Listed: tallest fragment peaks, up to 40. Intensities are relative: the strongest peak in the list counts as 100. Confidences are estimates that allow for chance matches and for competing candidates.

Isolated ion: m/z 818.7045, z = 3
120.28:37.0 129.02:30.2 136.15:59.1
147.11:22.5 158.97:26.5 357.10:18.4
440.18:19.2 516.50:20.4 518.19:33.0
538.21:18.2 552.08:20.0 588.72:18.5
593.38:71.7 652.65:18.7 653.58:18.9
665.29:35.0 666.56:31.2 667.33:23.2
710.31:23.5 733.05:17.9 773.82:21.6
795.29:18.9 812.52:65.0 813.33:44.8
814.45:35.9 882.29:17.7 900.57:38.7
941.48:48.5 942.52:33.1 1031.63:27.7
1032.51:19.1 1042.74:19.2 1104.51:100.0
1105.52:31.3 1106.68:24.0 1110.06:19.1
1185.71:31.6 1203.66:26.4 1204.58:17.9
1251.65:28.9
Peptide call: SASFKESYMATFYEFFNEQK, near certain
Calculated monoisotopic mass: 2453.0886 Da; Bond coverage: 11 of 19; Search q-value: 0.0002; Species: Mus musculus; Observed mass: 2453.092 Da
Marked peaks:
ion	m/z
y1	147.11
y4	518.19
y5	665.29
y6	812.52
y7	941.48
y8	1104.51
y9	1251.65
b2	158.97
b8	900.57
b9^2	516.50
b10^2	552.08
b11	1203.66
y1-H2O	129.02
y6-NH3	795.29
b11-H2O^2	593.38
y16^2 or b9	1031.63
imm(F)	120.28
imm(Y)	136.15
y7 13C	942.52
y8 13C	1105.52
b11 13C	1204.58

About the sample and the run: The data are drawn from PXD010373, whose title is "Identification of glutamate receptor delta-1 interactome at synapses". Taxonomy: Mus musculus. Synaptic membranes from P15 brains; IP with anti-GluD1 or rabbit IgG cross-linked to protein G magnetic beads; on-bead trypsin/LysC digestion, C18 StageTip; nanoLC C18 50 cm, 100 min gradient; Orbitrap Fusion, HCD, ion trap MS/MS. The sample: strain: Swiss; material: brain synaptic membrane fraction; time: postnatal day 15; extract: immunoprecipitation, on-bead tryptic digest. The protein sample was treated with trypsin for digestion. Instrument: Orbitrap Fusion Lumos, HCD. Fragments were measured at unit resolution, so match them within 0.5 m/z.